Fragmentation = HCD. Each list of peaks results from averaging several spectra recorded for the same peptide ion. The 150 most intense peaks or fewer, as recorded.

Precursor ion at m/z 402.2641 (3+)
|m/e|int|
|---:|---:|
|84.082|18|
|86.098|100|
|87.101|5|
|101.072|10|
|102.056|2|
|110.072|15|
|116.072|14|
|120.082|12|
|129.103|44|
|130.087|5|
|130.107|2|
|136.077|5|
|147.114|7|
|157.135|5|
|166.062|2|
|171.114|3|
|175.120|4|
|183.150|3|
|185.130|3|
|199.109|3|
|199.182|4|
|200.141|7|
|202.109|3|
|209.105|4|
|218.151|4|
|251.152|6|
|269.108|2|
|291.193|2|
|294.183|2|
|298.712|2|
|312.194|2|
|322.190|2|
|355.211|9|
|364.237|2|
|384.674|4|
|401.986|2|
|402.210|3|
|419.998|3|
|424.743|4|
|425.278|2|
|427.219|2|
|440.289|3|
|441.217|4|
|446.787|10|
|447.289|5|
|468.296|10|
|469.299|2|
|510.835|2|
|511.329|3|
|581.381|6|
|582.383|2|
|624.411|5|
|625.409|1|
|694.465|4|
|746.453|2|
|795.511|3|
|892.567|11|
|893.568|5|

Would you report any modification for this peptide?
No, nothing to report.

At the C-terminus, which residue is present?
Residue: lysine (K).

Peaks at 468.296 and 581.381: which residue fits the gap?
The observed gap, 113.085, agrees with the residue mass of leucine or isoleucine (L/I), 113.084.

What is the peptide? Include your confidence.
IAKPTLIIHAK, very strong

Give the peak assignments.
147.114 y1+, 218.151 y2+, 355.211 y3+, 468.296 y4+, 581.381 y5+, 291.193 y5++, 694.465 y6+, 795.511 y7+, 892.567 y8+, 446.787 y8++, 510.835 y9++, 185.130 b2+, 511.329 b5+, 624.411 b6+, 129.103 y1-H2O+, 130.087 y1-NH3+, 200.141 y2-H2O+, 157.135 a2+, 171.114 int. PT-CO, 199.109 int. PT, 209.105 int. HA, 251.152 int. IH, 294.183 int. PTL-H2O, 312.194 int. PTL, 322.190 int. IHA, 364.237 int. IIH, 425.278 int. PTLI, 440.289 int. KPTL, 84.082 immonium K-NH3, 86.098 immonium L/I, 110.072 immonium H, 87.101 immonium L/I M+1, 130.107 y1-H2O+ M+1, 447.289 y8++ M+1, 469.299 y4+ M+1, 582.383 y5+ M+1, 625.409 b6+ M+1, 893.568 y8+ M+1

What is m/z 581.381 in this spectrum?
m/z 581.381 represents y5+, namely the last 5 residues (IIHAK), charge 1+.